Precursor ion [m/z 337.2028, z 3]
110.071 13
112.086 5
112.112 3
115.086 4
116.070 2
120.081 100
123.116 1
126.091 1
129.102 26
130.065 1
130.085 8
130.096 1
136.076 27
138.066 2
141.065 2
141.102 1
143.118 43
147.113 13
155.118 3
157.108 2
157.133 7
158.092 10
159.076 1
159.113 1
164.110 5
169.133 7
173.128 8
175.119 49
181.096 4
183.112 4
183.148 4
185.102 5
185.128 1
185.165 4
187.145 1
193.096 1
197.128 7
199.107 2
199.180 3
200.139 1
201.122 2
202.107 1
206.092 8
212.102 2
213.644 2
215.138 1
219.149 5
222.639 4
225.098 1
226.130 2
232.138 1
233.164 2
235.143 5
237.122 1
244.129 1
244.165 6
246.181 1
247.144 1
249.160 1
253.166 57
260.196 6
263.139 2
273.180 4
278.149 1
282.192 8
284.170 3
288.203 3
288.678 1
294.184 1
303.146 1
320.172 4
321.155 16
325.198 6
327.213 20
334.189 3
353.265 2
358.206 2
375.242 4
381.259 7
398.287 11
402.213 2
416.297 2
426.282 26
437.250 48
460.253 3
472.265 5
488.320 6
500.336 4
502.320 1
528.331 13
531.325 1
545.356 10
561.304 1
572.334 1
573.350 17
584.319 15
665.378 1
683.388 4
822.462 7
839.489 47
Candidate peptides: {"(+57.02)-LRVFVYR": "80%"}
Neutral mass: 1008.587 Da
Peak labels:
175.119 → y1
437.250 → y3
584.319 → y4
683.388 → y5
839.489 → y6
327.213 → b2
164.110 → b2²⁺
426.282 → b3
213.644 → b3²⁺
573.350 → b4
157.108 → y1-H2O
158.092 → y1-NH3
320.172 → y2-H2O
321.155 → y2-NH3
822.462 → y6-NH3
143.118 → a1
398.287 → a3
545.356 → a4
219.149 → VF-CO internal
235.143 → VY-CO internal
247.144 → VF internal
263.139 → VY internal
112.086 → immonium R-NH3
120.081 → immonium F
136.076 → immonium Y

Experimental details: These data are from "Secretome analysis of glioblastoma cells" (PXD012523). Organism(s): Homo sapiens. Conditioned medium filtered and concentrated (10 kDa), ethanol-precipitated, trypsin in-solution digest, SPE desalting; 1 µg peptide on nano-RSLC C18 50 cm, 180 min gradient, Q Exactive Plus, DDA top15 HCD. The sample: strain: LN308 glioblastoma cell line; material: conditioned medium (secretome); medium: serum-free DMEM; extract: ethanol-precipitated proteins, tryptic digest. Proteolysis was carried out with trypsin.